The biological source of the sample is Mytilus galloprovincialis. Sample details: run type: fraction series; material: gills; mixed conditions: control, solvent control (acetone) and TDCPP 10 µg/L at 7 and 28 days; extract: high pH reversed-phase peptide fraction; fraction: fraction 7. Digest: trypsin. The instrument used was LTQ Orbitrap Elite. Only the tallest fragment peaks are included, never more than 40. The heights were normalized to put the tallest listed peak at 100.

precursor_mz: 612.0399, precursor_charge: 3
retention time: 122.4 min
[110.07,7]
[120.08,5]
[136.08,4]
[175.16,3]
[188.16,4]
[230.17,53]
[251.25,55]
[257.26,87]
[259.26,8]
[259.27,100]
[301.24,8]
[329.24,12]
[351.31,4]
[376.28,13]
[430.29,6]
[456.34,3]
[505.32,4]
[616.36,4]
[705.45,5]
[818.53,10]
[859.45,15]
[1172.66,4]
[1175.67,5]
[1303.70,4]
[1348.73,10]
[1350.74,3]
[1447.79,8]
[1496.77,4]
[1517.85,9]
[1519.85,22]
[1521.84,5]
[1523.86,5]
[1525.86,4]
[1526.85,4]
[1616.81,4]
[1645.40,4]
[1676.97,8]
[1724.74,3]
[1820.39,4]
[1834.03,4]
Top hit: (+229.16)-VTWQDLK(+229.16)EK(+229.16)
Probability: 90%
Mods: a TMT 6/10/11-plex tag on the N-terminus, a TMT 6/10/11-plex tag on K7 and a TMT 6/10/11-plex tag on K9; Calculated mass: 1833.0969 Da; Precursor error: +0.5 ppm; Bonds covered: 6 of 8; Source protein: RRM domain-containing protein (MGAL_10B088761, A0A8B6H7K9); Protein positions: 515-523; Taxon: Mytilus galloprovincialis; Order not fixed by the main ion series: Q4-D5, L6-K7
Assigned peaks:
[110.07,7] = unknown
[120.08,5] = unknown
[136.08,4] = unknown
[175.16,3] = unknown
[188.16,4] = unknown
[230.17,53] = cleaved tag
[251.25,55] = unknown
[257.26,87] = unknown
[259.26,8] = unknown
[259.27,100] = unknown
[301.24,8] = a1
[329.24,12] = b1
[351.31,4] = unknown
[376.28,13] = y1
[430.29,6] = b2
[456.34,3] = unknown
[505.32,4] = y2
[616.36,4] = b3
[705.45,5] = unknown
[818.53,10] = unknown
[859.45,15] = b5
[1172.66,4] = unknown
[1175.67,5] = unknown
[1303.70,4] = unknown
[1348.73,10] = unknown
[1350.74,3] = unknown
[1447.79,8] = unknown
[1496.77,4] = unknown
[1517.85,9] = unknown
[1519.85,22] = unknown
[1521.84,5] = unknown
[1523.86,5] = unknown
[1525.86,4] = unknown
[1526.85,4] = unknown
[1616.81,4] = unknown
[1645.40,4] = unknown
[1676.97,8] = unknown
[1724.74,3] = unknown
[1820.39,4] = unknown
[1834.03,4] = unknown